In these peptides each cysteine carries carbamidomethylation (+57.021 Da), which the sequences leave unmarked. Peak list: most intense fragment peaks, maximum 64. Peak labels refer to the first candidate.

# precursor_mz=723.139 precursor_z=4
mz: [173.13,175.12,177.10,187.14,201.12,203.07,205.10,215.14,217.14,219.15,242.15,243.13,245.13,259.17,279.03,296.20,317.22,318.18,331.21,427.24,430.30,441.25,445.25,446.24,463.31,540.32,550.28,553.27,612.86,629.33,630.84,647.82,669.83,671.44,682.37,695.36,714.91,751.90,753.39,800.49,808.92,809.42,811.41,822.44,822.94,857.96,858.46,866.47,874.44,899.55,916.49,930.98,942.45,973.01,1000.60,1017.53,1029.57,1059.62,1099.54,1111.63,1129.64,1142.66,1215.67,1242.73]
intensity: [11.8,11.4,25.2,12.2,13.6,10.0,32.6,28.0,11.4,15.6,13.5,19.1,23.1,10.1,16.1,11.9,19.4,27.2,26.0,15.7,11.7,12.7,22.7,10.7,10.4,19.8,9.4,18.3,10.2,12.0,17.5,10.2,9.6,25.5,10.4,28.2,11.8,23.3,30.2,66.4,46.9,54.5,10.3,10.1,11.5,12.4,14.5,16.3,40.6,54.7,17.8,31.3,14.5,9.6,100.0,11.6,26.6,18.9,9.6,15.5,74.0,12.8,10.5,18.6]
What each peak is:
ion	m/z
y1	175.12
PVV internal	296.20
y3	331.21
SMLL internal	445.25
y4	446.24
y11^2	630.84
y12^2	695.36
y13^2	751.90
y14^2	808.92
y14^2 13C	809.42
y15^2	874.44
b8	916.49
y16^2	930.98
y9	1017.53
b9	1029.57
b10	1142.66
Potential peptides:
  SKIQLQSMLLMNLESRPVVFEDVGR (good)
Elemental formula: C126H213N35O38S2
Monoisotopic mass: 2888.5252 Da
Share of listed intensity explained: 29%
Cleavages seen: 11 of 24
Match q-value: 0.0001
From protein: Mitochondrial-processing peptidase subunit alpha (Mppa, Q7K3W2)
Observed mass: 2888.527 Da
Residues whose order the peaks leave open: S1-M8, S15-R16, P17-E21, V23-G24
Apparently also in the isolation window: GFLETVELQIGLK, 2+, precursor 723.91. Ions: b2 205.10, y3 317.22, b3 318.18, y4 430.30, y6 671.44, y7 800.49, y8 899.55, y9 1000.60, y10 1129.64, y11 1242.73

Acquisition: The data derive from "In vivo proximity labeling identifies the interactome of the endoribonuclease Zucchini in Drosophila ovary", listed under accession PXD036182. Sample species: Drosophila melanogaster. Recorded for this sample: material: ovary; genotype: transgenic Zucchini-TurboID; treatment: bait: Zucchini-TurboID; extract: streptavidin-enriched biotinylated peptides. Enzymatic digestion was performed using trypsin. Instrument: Orbitrap Eclipse; fragmentation: HCD.